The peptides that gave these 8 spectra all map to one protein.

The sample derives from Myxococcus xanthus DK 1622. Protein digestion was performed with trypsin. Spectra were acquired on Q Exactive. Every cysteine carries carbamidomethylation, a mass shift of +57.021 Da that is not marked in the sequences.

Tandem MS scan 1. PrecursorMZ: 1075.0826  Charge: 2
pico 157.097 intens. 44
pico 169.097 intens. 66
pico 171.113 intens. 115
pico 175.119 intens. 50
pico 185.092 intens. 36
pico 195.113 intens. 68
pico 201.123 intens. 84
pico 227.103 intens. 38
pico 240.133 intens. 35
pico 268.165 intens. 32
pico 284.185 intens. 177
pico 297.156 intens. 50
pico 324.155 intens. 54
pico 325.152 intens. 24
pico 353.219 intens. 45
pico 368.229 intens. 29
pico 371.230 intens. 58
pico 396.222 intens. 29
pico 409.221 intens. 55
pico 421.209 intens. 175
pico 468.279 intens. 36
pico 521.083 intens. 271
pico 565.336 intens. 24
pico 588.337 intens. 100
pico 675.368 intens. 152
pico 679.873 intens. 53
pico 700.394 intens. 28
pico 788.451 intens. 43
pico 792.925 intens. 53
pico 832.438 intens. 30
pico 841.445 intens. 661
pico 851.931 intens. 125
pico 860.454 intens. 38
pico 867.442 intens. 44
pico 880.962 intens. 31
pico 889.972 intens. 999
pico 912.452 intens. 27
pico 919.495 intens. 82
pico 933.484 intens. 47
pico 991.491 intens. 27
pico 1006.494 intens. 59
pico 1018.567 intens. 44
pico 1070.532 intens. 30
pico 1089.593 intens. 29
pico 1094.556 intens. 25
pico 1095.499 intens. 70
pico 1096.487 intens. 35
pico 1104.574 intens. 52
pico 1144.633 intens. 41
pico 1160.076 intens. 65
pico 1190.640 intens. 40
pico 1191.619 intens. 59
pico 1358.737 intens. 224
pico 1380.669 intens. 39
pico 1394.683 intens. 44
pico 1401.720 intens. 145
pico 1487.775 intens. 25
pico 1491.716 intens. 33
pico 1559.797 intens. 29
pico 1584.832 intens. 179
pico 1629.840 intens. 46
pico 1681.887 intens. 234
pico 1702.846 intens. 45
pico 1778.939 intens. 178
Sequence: AVLSPPPEPATAVMISPTGSVK (confident, 99%)
Explained peaks: 588.337 -> y6, 675.368 -> y7 +S, 788.451 -> y8 +I, 919.495 -> y9 +M, 1018.567 -> y10 +V, 1089.593 -> y11 +A, 1190.640 -> y12 +T, 1358.737 -> y14 +PA, 679.873 -> y14²⁺, 1487.775 -> y15 +E, 1584.832 -> y16 +P, 792.925 -> y16²⁺, 1681.887 -> y17 +P, 841.445 -> y17²⁺, 1778.939 -> y18 +P, 889.972 -> y18²⁺, 933.484 -> y19²⁺ +S, 171.113 -> b2 +AV, 371.230 -> b4 +LS, 468.279 -> b5 +P, 565.336 -> b6 +P, 832.438 -> y17-H2O²⁺, 880.962 -> y18-H2O²⁺, 353.219 -> b4-H2O, 157.097 -> int. SP-CO, 169.097 -> int. PA, 185.092 -> int. SP, 195.113 -> int. PP, 201.123 -> int. LS, 227.103 -> int. PE, 324.155 -> int. PPE, 421.209 -> int. PPPE

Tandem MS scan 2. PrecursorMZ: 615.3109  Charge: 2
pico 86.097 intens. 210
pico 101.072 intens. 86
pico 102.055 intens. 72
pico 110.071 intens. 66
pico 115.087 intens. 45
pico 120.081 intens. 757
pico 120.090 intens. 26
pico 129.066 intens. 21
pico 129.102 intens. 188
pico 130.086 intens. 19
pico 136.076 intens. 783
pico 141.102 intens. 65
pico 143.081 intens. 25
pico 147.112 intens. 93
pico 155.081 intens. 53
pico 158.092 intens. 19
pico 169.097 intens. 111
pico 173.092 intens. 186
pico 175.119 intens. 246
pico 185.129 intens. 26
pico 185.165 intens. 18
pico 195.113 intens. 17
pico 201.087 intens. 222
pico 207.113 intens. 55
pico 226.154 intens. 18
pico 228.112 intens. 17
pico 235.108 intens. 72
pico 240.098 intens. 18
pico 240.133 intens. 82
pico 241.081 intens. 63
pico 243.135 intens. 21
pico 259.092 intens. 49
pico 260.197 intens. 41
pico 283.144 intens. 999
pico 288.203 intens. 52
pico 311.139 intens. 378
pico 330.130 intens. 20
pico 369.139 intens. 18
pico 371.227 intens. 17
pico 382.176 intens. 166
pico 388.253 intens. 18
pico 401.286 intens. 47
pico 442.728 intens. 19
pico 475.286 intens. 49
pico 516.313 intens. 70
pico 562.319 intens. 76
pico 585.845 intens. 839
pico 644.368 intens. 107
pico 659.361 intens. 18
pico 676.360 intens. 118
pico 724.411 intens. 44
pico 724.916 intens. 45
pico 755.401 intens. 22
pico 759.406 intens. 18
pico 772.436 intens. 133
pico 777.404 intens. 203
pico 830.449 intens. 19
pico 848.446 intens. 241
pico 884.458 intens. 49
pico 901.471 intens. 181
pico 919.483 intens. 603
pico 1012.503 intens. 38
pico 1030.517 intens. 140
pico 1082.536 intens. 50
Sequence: FYAATNSSQLK (confident, 99%)
Explained peaks: 147.112 -> y1 +K, 260.197 -> y2 +L, 388.253 -> y3 +Q, 475.286 -> y4 +S, 562.319 -> y5 +S, 676.360 -> y6 +N, 777.404 -> y7 +T, 848.446 -> y8 +A, 919.483 -> y9 +A, 1082.536 -> y10 +Y, 311.139 -> b2 +FY, 382.176 -> b3 +A, 129.102 -> y1-H2O, 130.086 -> y1-NH3, 371.227 -> y3-NH3, 759.406 -> y7-H2O, 901.471 -> y9-H2O, 283.144 -> a2, 115.087 -> int. AA-CO, 143.081 -> int. AA, 155.081 -> int. AT-H2O, 173.092 -> int. AT, 207.113 -> int. YA-CO, 235.108 -> int. YA, 86.097 -> imm. L/I, 101.072 -> imm. Q, 120.081 -> imm. F, 136.076 -> imm. Y
Further peaks fit a co-eluting peptide: AEEEQQDLLR/2 at m/z 615.80, with 175.119 -> y1, 201.087 -> b2, 288.203 -> y2, 330.130 -> b3, 401.286 -> y3, 516.313 -> y4, 644.368 -> y5, 1030.517 -> y8

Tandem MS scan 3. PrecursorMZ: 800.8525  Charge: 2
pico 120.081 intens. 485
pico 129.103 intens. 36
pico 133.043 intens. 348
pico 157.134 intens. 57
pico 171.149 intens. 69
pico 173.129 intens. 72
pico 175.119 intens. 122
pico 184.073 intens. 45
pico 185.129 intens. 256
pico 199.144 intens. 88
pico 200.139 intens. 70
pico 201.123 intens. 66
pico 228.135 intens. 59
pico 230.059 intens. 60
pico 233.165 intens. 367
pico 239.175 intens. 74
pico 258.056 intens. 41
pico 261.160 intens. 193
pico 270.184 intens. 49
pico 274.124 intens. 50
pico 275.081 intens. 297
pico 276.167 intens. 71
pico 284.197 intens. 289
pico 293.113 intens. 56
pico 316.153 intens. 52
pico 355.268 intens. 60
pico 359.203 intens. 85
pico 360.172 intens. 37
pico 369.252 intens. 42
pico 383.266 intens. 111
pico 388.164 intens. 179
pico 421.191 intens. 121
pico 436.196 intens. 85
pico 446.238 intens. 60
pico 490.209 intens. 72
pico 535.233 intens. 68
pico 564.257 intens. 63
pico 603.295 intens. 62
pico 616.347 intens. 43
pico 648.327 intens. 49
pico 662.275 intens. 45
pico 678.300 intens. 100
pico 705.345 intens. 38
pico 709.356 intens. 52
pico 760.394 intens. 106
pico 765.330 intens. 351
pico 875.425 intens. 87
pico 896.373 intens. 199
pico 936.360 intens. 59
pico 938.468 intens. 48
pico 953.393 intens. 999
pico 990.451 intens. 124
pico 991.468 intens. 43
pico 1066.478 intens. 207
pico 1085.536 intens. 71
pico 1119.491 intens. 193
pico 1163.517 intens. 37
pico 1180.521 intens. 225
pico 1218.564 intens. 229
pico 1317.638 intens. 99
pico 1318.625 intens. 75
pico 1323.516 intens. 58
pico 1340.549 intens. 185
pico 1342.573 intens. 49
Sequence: FLCNLGMSNQCTR (confident, 99%)
Explained peaks: 175.119 -> y1 +R, 276.167 -> y2 +T, 436.196 -> y3 +C, 564.257 -> y4 +Q, 678.300 -> y5 +N, 765.330 -> y6 +S, 896.373 -> y7 +M, 953.393 -> y8 +G, 1066.478 -> y9 +L, 1180.521 -> y10 +N, 1340.549 -> y11 +C, 261.160 -> b2 +FL, 421.191 -> b3 +C, 535.233 -> b4 +N, 705.345 -> b6 +LG, 936.360 -> y8-NH3, 1323.516 -> y11-NH3, 233.165 -> a2, 200.139 -> int. NL-CO, 228.135 -> int. NL, 274.124 -> int. LC, 275.081 -> int. CN, 388.164 -> int. LCN, 120.081 -> imm. F, 133.043 -> imm. C(cam)

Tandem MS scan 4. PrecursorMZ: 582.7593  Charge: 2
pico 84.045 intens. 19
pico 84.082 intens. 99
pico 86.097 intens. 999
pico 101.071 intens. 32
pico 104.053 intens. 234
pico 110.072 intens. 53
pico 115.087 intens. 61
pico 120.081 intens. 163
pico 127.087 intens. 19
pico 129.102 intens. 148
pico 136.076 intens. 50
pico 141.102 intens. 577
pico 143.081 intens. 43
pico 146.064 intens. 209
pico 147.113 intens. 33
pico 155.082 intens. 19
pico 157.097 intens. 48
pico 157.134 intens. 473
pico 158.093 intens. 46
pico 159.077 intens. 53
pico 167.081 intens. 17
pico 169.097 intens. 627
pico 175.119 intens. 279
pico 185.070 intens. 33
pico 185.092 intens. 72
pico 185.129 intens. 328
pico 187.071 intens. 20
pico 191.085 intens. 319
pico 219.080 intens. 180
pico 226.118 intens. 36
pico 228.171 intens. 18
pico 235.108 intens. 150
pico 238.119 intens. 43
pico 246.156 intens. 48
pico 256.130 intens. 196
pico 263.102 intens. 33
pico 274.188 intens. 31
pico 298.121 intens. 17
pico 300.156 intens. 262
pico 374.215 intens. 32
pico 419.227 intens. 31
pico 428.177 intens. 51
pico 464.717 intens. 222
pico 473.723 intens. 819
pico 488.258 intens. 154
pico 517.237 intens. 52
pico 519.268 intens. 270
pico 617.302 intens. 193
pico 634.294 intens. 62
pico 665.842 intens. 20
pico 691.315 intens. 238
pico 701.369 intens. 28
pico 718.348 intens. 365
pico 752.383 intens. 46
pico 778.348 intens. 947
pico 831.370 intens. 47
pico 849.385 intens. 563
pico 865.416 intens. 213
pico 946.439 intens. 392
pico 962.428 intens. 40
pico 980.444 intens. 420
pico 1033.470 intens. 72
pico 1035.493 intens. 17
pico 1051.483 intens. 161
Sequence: MSPASGDSAWR (confident, 98%)
Explained peaks: 175.119 -> y1 +R, 519.268 -> y4 +SAW, 634.294 -> y5 +D, 691.315 -> y6 +G, 778.348 -> y7 +S, 849.385 -> y8 +A, 946.439 -> y9 +P, 473.723 -> y9²⁺, 1033.470 -> y10 +S, 517.237 -> y10²⁺, 219.080 -> b2 +MS, 158.093 -> y1-NH3, 831.370 -> y8-H2O, 464.717 -> y9-H2O²⁺, 298.121 -> b3-H2O, 191.085 -> a2, 141.102 -> int. PA-CO, 157.097 -> int. SP-CO, 159.077 -> int. AS, 167.081 -> int. SP-H2O, 169.097 -> int. PA, 185.092 -> int. SP, 238.119 -> int. SPA-H2O, 256.130 -> int. SPA, 428.177 -> int. PASGD, 104.053 -> imm. M
Further peaks fit a co-eluting peptide: LADFTENQAR/2 at m/z 582.79, with 185.129 -> b2, 246.156 -> y2, 300.156 -> b3, 374.215 -> y3, 488.258 -> y4, 617.302 -> y5, 718.348 -> y6, 865.416 -> y7, 980.444 -> y8, 1051.483 -> y9

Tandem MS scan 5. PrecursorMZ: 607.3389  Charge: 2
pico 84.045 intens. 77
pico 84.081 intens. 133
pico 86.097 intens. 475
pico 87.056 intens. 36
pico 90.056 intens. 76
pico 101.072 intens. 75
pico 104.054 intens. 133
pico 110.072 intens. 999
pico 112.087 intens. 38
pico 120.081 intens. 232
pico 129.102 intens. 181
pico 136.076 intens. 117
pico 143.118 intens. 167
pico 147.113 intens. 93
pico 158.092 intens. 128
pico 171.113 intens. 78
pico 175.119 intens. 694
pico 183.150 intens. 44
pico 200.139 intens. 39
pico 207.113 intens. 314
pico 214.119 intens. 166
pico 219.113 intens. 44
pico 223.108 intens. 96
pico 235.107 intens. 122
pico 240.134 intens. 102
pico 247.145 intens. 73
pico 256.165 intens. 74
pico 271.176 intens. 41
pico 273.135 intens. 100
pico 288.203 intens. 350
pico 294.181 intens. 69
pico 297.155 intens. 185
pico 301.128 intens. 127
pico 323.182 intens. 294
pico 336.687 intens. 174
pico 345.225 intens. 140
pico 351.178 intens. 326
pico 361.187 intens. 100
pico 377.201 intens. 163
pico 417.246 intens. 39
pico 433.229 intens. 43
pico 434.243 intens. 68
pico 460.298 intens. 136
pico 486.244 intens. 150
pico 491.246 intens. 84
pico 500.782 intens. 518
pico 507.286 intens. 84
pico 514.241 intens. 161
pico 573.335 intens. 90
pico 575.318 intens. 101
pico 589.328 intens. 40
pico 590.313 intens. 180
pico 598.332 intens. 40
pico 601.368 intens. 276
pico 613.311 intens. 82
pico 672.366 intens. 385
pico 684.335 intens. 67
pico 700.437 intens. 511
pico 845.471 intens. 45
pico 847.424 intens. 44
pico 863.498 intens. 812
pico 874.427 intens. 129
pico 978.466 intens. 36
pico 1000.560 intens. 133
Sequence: GGVHYVALELR (confident, 99%)
Explained peaks: 175.119 -> y1 +R, 288.203 -> y2 +L, 417.246 -> y3 +E, 601.368 -> y5 +AL, 700.437 -> y6 +V, 863.498 -> y7 +Y, 1000.560 -> y8 +H, 500.782 -> y8²⁺, 214.119 -> b3 +GGV, 351.178 -> b4 +H, 514.241 -> b5 +Y, 613.311 -> b6 +V, 158.092 -> y1-NH3, 271.176 -> y2-NH3, 87.056 -> a2, 323.182 -> a4, 486.244 -> a5, 598.332 -> p-H2O²⁺, 143.118 -> int. VA-CO, 171.113 -> int. VA, 273.135 -> int. HY-CO, 301.128 -> int. HY, 84.045 -> imm. E-H2O, 86.097 -> imm. L/I, 110.072 -> imm. H, 112.087 -> imm. R-NH3, 136.076 -> imm. Y

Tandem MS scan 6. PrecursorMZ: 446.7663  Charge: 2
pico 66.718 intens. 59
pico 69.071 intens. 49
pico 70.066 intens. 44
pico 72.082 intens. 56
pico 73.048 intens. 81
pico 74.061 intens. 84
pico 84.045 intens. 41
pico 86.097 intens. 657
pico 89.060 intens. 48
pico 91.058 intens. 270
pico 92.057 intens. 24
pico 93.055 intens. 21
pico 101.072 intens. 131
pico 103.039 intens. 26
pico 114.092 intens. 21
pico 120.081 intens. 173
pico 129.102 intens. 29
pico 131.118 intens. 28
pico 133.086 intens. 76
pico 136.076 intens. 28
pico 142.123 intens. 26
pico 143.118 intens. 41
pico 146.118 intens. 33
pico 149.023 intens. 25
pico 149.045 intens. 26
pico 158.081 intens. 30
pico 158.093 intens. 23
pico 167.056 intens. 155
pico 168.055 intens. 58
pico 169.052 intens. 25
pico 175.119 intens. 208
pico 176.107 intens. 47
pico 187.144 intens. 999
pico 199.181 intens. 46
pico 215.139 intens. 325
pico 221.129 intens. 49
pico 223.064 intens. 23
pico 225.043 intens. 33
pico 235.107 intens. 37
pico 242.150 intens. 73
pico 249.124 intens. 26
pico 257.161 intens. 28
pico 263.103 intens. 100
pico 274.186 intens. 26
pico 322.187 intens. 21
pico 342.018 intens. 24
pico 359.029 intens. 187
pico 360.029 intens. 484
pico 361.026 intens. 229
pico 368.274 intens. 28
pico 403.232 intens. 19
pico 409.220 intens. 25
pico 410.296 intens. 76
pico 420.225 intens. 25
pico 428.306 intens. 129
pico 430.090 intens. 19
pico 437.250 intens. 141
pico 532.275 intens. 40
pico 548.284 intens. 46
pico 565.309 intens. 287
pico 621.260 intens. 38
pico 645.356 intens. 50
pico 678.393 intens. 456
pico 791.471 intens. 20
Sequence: TLIQYVR (confident, 99%)
Explained peaks: 175.119 -> y1 +R, 274.186 -> y2 +V, 437.250 -> y3 +Y, 565.309 -> y4 +Q, 678.393 -> y5 +I, 791.471 -> y6 +L, 215.139 -> b2 +TL, 158.093 -> y1-NH3, 257.161 -> y2-NH3, 420.225 -> y3-NH3, 548.284 -> y4-NH3, 74.061 -> a1, 187.144 -> a2, 242.150 -> int. IQ, 72.082 -> imm. V, 84.045 -> imm. Q-NH3, 86.097 -> imm. L/I, 101.072 -> imm. Q, 136.076 -> imm. Y

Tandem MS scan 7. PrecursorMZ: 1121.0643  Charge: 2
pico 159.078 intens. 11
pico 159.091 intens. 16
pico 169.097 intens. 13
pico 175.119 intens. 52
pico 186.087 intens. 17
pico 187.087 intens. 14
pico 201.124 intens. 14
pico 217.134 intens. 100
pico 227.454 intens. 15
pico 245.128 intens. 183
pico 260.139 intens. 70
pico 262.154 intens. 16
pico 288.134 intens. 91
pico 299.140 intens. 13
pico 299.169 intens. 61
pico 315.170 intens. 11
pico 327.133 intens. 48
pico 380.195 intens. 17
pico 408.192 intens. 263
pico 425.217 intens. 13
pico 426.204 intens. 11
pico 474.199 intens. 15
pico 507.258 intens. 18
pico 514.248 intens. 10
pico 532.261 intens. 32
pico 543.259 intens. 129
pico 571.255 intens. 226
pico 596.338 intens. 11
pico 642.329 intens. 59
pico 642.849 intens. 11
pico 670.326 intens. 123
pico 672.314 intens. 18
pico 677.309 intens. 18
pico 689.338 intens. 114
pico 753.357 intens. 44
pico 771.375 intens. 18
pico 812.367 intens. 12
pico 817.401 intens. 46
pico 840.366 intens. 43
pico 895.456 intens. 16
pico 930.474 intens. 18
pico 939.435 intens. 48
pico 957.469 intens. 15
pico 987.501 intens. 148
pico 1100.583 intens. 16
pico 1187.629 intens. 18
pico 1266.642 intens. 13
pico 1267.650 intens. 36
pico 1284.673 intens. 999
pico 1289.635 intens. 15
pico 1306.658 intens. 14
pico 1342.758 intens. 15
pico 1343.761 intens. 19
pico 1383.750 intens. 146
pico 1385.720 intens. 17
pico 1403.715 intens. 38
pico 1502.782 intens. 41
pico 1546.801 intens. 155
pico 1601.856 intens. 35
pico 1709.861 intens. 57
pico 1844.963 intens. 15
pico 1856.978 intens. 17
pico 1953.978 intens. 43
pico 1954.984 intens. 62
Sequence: TWPFYYVPSIGIQPGTGAMR (confident, 99%)
Explained peaks: 175.119 -> y1 +R, 689.338 -> y7, 817.401 -> y8 +Q, 930.474 -> y9 +I, 987.501 -> y10 +G, 1100.583 -> y11 +I, 1187.629 -> y12 +S, 1284.673 -> y13 +P, 642.849 -> y13²⁺, 1383.750 -> y14 +V, 1546.801 -> y15 +Y, 1709.861 -> y16 +Y, 1953.978 -> y18 +PF, 288.134 -> b2 +TW, 532.261 -> b4 +PF, 957.469 -> b7 +YYV, 672.314 -> y7-NH3, 1266.642 -> y13-H2O, 1267.650 -> y13-NH3, 514.248 -> b4-H2O, 677.309 -> b5-H2O, 840.366 -> b6-H2O, 939.435 -> b7-H2O, 260.139 -> a2, 159.078 -> int. GT, 201.124 -> int. SI, 217.134 -> int. PF-CO, 245.128 -> int. PF, 299.140 -> int. YY-CO, 299.169 -> int. GIQ, 327.133 -> int. YY, 408.192 -> int. PFY, 426.204 -> int. YYV, 474.199 -> int. FYY, 571.255 -> int. PFYY, 596.338 -> int. PSIGIQ, 670.326 -> int. PFYYV, 159.091 -> imm. W, 1954.984 -> y18 iso1

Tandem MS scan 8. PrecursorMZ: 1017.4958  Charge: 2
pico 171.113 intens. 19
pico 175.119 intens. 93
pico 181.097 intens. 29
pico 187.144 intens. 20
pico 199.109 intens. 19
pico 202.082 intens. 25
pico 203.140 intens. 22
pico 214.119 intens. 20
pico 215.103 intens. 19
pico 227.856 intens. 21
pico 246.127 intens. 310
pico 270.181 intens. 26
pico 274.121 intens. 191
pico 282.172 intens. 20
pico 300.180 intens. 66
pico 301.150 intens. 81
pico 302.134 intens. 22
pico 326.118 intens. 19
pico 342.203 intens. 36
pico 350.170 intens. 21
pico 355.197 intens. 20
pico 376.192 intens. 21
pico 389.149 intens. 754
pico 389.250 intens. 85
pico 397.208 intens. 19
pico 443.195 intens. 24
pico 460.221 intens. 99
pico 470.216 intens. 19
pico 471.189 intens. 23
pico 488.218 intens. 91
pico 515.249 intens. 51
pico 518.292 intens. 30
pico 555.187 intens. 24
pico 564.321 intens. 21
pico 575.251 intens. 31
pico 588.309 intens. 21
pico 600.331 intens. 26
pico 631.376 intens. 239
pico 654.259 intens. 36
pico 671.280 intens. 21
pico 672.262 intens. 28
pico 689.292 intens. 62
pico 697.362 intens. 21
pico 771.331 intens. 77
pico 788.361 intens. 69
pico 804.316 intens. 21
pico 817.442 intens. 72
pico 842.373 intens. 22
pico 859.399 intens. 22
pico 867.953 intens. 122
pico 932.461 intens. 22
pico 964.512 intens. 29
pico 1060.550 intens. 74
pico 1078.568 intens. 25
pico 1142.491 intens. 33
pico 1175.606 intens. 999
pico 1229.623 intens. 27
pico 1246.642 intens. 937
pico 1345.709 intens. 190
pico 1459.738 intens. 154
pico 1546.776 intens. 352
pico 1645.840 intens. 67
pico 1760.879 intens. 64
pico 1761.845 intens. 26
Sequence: CLDVSNVAPNFADLELTR (probable, 90%)
Explained peaks: 175.119 -> y1 +R, 389.250 -> y3 +LT, 518.292 -> y4 +E, 631.376 -> y5 +L, 817.442 -> y7 +AD, 964.512 -> y8 +F, 1175.606 -> y10 +PN, 588.309 -> y10²⁺, 1246.642 -> y11 +A, 1345.709 -> y12 +V, 1459.738 -> y13 +N, 1546.776 -> y14 +S, 1645.840 -> y15 +V, 1760.879 -> y16 +D, 274.121 -> b2 +CL, 389.149 -> b3 +D, 488.218 -> b4 +V, 575.251 -> b5 +S, 689.292 -> b6 +N, 788.361 -> b7 +V, 859.399 -> b8 +A, 1060.550 -> y9-H2O, 1229.623 -> y11-NH3, 671.280 -> b6-H2O, 672.262 -> b6-NH3, 771.331 -> b7-NH3, 842.373 -> b8-NH3, 246.127 -> a2, 460.221 -> a4, 171.113 -> int. VA, 202.082 -> int. SN, 214.119 -> int. NV, 215.103 -> int. DV, 301.150 -> int. VSN, 302.134 -> int. DVS

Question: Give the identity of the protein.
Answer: Uncharacterized protein (MXAN_1365, Q1DCK1).

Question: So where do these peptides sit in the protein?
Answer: FYAATNSSQLK (457-467), MSPASGDSAWR (506-516), TLIQYVR (689-695), FLCNLGMSNQCTR (734-746), GGVHYVALELR (892-902), TWPFYYVPSIGIQPGTGAMR (1109-1128), CLDVSNVAPNFADLELTR (1250-1267), AVLSPPPEPATAVMISPTGSVK (1423-1444).

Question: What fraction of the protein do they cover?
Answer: 113 of 1494 residues; coverage 8%.